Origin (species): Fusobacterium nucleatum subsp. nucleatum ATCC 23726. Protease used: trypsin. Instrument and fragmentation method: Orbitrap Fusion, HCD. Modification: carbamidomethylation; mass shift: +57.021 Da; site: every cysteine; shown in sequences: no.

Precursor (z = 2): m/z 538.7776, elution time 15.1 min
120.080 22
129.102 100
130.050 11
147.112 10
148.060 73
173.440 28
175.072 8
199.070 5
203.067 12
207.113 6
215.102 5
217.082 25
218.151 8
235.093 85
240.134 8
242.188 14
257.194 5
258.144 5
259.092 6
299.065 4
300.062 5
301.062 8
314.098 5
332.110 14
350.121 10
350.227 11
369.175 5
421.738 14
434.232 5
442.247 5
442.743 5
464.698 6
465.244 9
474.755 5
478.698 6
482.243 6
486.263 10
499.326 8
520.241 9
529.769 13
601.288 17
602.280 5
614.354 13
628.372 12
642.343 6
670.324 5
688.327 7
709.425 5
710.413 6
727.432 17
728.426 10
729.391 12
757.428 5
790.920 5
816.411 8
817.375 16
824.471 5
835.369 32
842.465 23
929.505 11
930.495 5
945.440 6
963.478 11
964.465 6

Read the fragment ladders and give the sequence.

In neutral form, the 2+ precursor at m/z 538.7776 has a mass of 1075.541 Da.

y-ion ladder, read starting at the C-terminus, from H2O plus a proton (19.018):
y1 148.060: +129.042 = E
y2 235.093: +87.033 = S
y3 350.121: +115.028 = D
y ion 835.369: +485.248 = a gap (residues unknown)
y ion 963.478: +128.109 = K
From the last y ion up to MH+: 113.07 = L/I

Start at 1.007 (a proton) and follow the b series from the N-terminus:
b2 242.188: +241.181 = a gap, perhaps K + L/I
b4 499.326: +257.138 = a gap, perhaps E + K, or R + T
b5 628.372: +129.046 = E
b6 727.432: +99.060 = V
b7 842.465: +115.033 = D
b8 929.505: +87.040 = S
From the last b ion up to MH+ less water: 129.03 = E

The steps fix LK[gap 257.138]EVDSE, where a mass stands for residues that they leave open. Leu and Ile weigh the same, so both are written L.

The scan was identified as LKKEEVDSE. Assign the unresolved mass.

257.138 = KE (calculated 257.138)
Whole peptide: calculated 1075.540 Da, measured 1075.541.

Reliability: confident, 99%
Ions assigned:
ion	m/z
y1-H2O	130.050
y1	148.060
internal-DS-CO	175.072
internal-DS	203.067
internal-VD	215.102
y2-H2O	217.082
y2	235.093
internal-KE-H2O	240.134
b2	242.188
internal-KE	258.144
internal-EE	259.092
y3-H2O	332.110
y3	350.121
b7²⁺	421.738
b8²⁺	465.244
y8²⁺	482.243
b4	499.326
p-H2O²⁺	529.769
b5	628.372
b6-H2O	709.425
b6-NH3	710.413
b6	727.432
y7	835.369
b7	842.465
b8	929.505
y8-H2O	945.440
y8	963.478